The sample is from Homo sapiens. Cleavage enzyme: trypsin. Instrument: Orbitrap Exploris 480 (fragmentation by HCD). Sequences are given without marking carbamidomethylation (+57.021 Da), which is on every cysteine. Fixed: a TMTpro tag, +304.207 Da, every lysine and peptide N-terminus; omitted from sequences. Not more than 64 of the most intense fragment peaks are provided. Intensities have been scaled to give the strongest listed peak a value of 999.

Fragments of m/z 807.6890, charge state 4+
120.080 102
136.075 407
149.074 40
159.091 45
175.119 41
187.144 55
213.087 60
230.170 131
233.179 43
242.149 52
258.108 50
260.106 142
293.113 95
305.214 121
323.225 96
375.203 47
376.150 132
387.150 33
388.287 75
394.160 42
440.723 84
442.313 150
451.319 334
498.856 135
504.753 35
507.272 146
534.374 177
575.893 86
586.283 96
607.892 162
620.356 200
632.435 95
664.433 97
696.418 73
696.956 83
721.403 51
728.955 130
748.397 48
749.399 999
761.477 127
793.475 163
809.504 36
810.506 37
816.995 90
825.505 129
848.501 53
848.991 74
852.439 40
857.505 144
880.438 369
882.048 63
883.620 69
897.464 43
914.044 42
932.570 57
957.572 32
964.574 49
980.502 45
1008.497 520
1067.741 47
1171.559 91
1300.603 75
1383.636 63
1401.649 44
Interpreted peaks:
y1 451.319
y2 883.620
y2(2+) 442.313
y3(2+) 498.856
y4 1067.741
y4(2+) 534.374
y5(2+) 607.892
y6(2+) 664.433
y7(2+) 728.955
y8(2+) 793.475
y9(2+) 857.505
y10(2+) 914.044
y11(2+) 964.574
b2 507.272
b3 620.356
b4 749.399
b5 880.438
b6 1008.497
b7 1171.559
b8 1300.603
b9 1401.649
y5-CH4SO(2+) 575.893
y6-CH4SO(2+) 632.435
y7-CH4SO(2+) 696.956
y8-CH4SO(2+) 761.477
y9-CH4SO(2+) 825.505
y9-H2O(2+) 848.501
y9-NH3(2+) 848.991
y10-CH4SO(2+) 882.048
y11-CH4SO(2+) 932.570
b9-H2O 1383.636
a4 721.403
a5 852.439
a6 980.502
int. LQ 242.149
int. QE 258.108
int. MQ 260.106
int. YE 293.113
int. YET-H2O 376.150
int. QEE 387.150
int. YET 394.160
immonium Y 136.075
whole tag 305.214
Peptide call: SDLEMQYETLQEELM[Oxidation]ALKK
Match confidence: confident
Modified residues: oxidation on M15 | Calculated monoisotopic mass: 3226.7287 Da | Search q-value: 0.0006 | Observed mass: 3226.727 Da